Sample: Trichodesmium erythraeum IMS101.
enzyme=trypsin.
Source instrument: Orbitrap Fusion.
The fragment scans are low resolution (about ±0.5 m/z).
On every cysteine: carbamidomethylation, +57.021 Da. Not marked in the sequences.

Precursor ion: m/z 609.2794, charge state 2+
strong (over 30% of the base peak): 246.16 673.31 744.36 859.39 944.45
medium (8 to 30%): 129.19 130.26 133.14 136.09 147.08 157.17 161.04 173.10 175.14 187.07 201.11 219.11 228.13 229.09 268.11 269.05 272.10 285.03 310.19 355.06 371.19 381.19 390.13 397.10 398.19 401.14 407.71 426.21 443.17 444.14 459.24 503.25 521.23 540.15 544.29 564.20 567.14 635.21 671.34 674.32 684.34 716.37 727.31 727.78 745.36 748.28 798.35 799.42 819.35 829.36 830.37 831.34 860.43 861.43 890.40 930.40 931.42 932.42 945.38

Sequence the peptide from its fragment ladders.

The precursor appears at m/z 609.2794 with charge 2+; its neutral mass is 1216.544 Da.

y ions, from the C-terminus, starting at water plus a proton (19.018):
y1 147.08: +128.06 = K/Q
y2 310.19: +163.11 = Y
y3 381.19: +71.00 = A
y4 544.29: +163.10 = Y
y5 673.31: +129.02 = E
y? 829.36: +156.05 = tentatively R, or G + V, order unknown
y? 944.45: +115.09 = D
Taking the last y ion from MH+ leaves 273.10 = tentatively C(+57.02) + L/I, or S + W, order unknown

From these steps alone: <gap 273.10>D<gap 156.05>EYAY(K/Q).

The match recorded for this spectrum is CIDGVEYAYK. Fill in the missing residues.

C[Carbamidomethyl]I accounts for the 273.10 gap (calc. 273.115).
GV accounts for the 156.05 gap (calc. 156.090).
Total: 1216.543 Da calculated, 1216.544 Da from the precursor.

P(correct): 99%
Fragment matches: 136.09 = imm(Y), 147.08 = y1, 246.16 = a2, 310.19 = y2, 371.19 = b3-H2O, 381.19 = y3, 544.29 = y4, 673.31 = y5, 819.35 = b7-H2O, 829.36 = y7, 890.40 = b8-H2O, 944.45 = y8, 945.38 = y8 13C